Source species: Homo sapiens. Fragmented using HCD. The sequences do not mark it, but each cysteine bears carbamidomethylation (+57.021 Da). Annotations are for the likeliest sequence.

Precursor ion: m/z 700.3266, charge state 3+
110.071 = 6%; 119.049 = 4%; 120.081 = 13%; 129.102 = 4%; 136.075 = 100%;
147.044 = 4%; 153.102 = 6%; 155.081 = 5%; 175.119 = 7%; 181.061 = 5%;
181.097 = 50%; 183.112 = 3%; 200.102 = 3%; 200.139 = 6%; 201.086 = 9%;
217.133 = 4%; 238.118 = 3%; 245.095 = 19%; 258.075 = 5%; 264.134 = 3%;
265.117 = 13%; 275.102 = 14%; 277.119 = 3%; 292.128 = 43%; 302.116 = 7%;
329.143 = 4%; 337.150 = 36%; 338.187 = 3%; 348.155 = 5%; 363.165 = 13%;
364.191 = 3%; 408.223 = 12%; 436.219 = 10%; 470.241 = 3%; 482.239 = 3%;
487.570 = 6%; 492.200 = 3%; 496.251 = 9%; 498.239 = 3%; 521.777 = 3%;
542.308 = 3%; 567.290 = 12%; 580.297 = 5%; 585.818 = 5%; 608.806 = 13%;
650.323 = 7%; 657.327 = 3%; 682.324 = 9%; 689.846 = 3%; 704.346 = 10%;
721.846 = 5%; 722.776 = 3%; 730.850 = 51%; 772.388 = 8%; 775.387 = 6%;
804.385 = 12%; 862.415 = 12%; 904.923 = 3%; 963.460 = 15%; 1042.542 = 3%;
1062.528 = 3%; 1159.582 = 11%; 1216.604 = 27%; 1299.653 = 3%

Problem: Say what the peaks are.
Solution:
* 175.119 = y1 +R
* 496.251 = y4 +GTY
* 567.290 = y5 +A
* 704.346 = y6 +H
* 775.387 = y7 +A
* 862.415 = y8 +S
* 963.460 = y9 +T
* 482.239 = y9²⁺
* 1062.528 = y10 +V
* 1159.582 = y11 +P
* 580.297 = y11²⁺
* 1216.604 = y12 +G
* 608.806 = y12²⁺
* 682.324 = y13²⁺ +M(+15.99)
* 730.850 = y14²⁺ +P
* 804.385 = y15²⁺ +F
* 292.128 = b2 +YQ
* 363.165 = b3 +A
* 650.323 = y13-CH4SO²⁺
* 721.846 = y14-H2O²⁺
* 772.388 = y15-CH4SO²⁺
* 275.102 = b2-NH3
* 264.134 = a2
* 155.081 = GP internal
* 200.102 = QA internal
* 201.086 = AE internal
* 245.095 = PM(+15.99) internal
* 265.117 = TY internal
* 277.119 = EF internal
* 302.116 = PM(+15.99)G internal
* 329.143 = QAE internal
* 348.155 = AEF internal
* 498.239 = PM(+15.99)GPV internal
* 110.071 = imm(H)
* 120.081 = imm(F)
* 136.075 = imm(Y)

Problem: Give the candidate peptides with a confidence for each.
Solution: YQAEFPM(+15.99)GPVTSAHAGTYR
Reliability: 99%
Close rivals: nothing close

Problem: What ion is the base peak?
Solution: m/z 136.075 is labelled imm(Y), which refers to the immonium ion of tyrosine.

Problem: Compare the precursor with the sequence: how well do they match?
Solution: Calculated m/z: 700.3266; error: +0.1 ppm.

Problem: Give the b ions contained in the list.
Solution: b2 and b3.

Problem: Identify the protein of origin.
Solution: Leukocyte immunoglobulin-like receptor subfamily B member 1 (LILRB1, Q8NHL6), residues 378 to 396.